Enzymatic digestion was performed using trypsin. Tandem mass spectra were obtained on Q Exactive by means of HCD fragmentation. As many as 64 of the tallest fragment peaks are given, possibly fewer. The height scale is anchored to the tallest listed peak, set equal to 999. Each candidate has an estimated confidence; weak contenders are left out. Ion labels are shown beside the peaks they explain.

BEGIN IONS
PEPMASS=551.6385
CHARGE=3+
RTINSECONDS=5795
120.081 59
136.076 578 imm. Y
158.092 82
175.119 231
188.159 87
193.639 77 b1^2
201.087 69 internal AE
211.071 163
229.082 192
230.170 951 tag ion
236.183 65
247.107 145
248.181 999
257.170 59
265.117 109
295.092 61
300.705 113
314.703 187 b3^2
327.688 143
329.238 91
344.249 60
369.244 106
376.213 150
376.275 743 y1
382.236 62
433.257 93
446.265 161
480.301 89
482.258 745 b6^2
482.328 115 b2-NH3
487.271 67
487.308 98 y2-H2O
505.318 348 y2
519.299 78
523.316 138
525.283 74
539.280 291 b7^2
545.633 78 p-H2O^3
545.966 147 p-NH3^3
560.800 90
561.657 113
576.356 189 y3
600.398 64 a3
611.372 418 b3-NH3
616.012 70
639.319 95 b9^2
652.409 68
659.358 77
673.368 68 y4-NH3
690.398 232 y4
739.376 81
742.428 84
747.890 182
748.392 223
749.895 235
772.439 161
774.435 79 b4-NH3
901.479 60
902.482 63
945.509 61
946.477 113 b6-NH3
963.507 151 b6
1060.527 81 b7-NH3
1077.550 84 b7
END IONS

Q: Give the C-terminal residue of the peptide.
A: K = lysine.

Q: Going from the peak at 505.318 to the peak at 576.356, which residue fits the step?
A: Subtraction gives 71.038, which matches the residue mass of alanine (A) (71.037).

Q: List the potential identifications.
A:
- [TMT6plex]-RLEYGDNAEK[TMT6plex] - confident

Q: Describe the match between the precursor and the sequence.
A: Theoretical m/z 551.6385; mass error +0.1 ppm.

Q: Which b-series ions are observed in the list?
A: b1, b3, b6, b7 and b9.

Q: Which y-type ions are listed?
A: y1, y2, y3 and y4.

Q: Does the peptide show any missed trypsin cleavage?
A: 1, on the C-terminal side of R1.